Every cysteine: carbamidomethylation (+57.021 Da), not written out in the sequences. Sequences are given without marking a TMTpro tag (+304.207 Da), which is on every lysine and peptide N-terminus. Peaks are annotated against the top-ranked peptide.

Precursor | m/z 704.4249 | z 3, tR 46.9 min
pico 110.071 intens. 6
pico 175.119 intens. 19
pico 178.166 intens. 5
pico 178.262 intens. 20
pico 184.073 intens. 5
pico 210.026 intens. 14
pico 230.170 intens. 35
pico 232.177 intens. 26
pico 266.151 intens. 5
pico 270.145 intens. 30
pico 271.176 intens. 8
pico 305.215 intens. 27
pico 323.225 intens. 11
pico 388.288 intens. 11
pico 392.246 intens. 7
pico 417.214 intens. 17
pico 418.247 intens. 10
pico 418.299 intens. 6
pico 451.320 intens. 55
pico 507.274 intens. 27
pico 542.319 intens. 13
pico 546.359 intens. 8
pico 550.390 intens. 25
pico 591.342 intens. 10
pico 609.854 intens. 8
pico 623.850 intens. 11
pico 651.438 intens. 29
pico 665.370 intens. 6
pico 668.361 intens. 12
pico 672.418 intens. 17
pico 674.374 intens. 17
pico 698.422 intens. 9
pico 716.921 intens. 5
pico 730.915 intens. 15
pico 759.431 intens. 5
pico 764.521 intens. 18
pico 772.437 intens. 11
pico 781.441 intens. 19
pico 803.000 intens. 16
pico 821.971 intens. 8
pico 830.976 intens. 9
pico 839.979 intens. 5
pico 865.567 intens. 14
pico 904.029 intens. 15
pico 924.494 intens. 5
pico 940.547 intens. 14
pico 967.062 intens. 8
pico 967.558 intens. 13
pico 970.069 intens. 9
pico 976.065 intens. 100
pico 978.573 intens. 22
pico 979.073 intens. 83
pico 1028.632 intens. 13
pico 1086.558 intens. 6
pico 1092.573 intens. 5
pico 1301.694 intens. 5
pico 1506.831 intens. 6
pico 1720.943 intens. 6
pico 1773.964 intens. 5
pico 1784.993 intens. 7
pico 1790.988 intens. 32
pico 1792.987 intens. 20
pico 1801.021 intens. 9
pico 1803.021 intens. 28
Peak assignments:
y1: 451.320
y2: 550.390
y3: 651.438
y4: 764.521
y5: 865.567
y6: 1028.632
y9 2+: 803.000
b1: 392.246
b2: 507.274
b5 2+: 542.319
b6 2+: 623.850
b7 2+: 674.374
b8 2+: 730.915
b9 2+: 781.441
b10 2+: 830.976
b7-H2O 2+: 665.370
b9-H2O 2+: 772.437
b10-H2O 2+: 821.971
parent-H2O 3+: 698.422
intact tag: 305.215
Matches:
1) SDSGKYTLTVK | 99%
Modifications: only the fixed ones; Monoisotopic mass: 2110.2456 Da; Precursor error: +3.5 ppm; Protein match: Titin (Ttn, A2ASS6); Stretches of unproven order: S3-K5

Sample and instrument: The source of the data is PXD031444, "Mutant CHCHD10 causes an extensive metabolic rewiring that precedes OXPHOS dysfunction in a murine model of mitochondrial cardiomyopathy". Species sampled: Mus musculus. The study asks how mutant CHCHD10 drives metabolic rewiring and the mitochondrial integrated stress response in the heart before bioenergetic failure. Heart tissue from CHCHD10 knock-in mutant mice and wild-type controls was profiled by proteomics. The sample: material: heart. Digest: trypsin. The measurements used Orbitrap Fusion Lumos as the mass spectrometer and HCD for fragmentation.